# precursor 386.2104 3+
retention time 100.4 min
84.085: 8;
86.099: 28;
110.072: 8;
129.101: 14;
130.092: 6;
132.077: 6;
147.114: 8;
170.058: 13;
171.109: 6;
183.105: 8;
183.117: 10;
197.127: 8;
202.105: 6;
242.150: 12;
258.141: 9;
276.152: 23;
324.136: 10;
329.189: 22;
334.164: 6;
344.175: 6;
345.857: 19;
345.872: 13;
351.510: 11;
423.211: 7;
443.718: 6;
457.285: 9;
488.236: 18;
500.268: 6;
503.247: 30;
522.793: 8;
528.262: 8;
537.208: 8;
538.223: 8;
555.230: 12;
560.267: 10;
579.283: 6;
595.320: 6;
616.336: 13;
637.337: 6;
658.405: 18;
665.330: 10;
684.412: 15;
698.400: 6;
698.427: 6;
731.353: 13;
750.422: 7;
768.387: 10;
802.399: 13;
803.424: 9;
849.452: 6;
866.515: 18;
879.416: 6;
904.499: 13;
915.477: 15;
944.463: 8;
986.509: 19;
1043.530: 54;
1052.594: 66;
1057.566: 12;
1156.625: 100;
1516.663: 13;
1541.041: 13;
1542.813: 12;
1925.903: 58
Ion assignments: 147.114 y1, 276.152 y2, 488.236 y4, 616.336 y5, 731.353 y6, 802.399 y7, 915.477 y8, 986.509 y9, 1043.530 y10, 242.150 b3, 129.101 y1-H2O, 258.141 y2-H2O, 1156.625 prec, 86.099 Imm-L/I
Call: IGALADKPN[Deamidated]EK
Probability correct: 0.98
Modified residues: deamidation on N9; Elemental formula: C50H85N13O18; Theoretical neutral mass: 1155.6136 Da; Precursor error: -3.6 ppm; Share of listed intensity explained: 36%; Backbone bonds with an ion: 9 of 10; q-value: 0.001; Neutral mass: 1155.609 Da

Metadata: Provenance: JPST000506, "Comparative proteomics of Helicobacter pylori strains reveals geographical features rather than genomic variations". The sample: organism: Helicobacter pylori. Proteins were digested with trypsin.